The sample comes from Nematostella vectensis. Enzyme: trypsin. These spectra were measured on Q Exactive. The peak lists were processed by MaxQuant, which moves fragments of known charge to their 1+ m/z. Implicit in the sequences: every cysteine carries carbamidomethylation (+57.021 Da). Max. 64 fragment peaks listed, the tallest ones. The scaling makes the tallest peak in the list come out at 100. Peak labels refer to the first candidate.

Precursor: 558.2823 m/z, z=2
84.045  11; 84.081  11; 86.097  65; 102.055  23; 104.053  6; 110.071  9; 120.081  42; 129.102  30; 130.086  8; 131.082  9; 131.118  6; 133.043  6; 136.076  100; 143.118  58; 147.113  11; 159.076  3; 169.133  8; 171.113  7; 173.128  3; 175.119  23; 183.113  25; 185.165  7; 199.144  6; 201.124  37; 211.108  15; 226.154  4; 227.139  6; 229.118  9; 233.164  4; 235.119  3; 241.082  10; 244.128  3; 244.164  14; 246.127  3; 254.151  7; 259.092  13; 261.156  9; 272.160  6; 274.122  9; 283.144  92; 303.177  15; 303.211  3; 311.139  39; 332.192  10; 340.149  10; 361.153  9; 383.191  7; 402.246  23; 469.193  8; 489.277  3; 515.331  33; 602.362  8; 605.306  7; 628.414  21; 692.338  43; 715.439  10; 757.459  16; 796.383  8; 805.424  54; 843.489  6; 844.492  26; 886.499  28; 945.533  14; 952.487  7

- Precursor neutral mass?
  Result 1114.550 Da; calc: (m/z − 1.00728) × 2.

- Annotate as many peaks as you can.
  147.113 [y1]; 261.156 [y2]; 332.192 [y3]; 605.306 [y5]; 692.338 [y6]; 805.424 [y7]; 952.487 [y8]; 311.139 [b2]; 129.102 [y1-H2O]; 130.086 [y1-NH3]; 244.128 [y2-NH3]; 283.144 [a2]; 173.128 [internal IS-CO]; 183.113 [internal IS-H2O]; 201.124 [internal IS]; 246.127 [internal CI-CO]; 274.122 [internal CI]; 361.153 [internal ISC]; 84.081 [K-NH3 immonium]; 86.097 [L/I immonium]; 120.081 [F immonium]; 133.043 [C(cam) immonium]; 136.076 [Y immonium]

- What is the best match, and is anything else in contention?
  YFISCIANK
Estimated confidence: 99%
Next best: n/a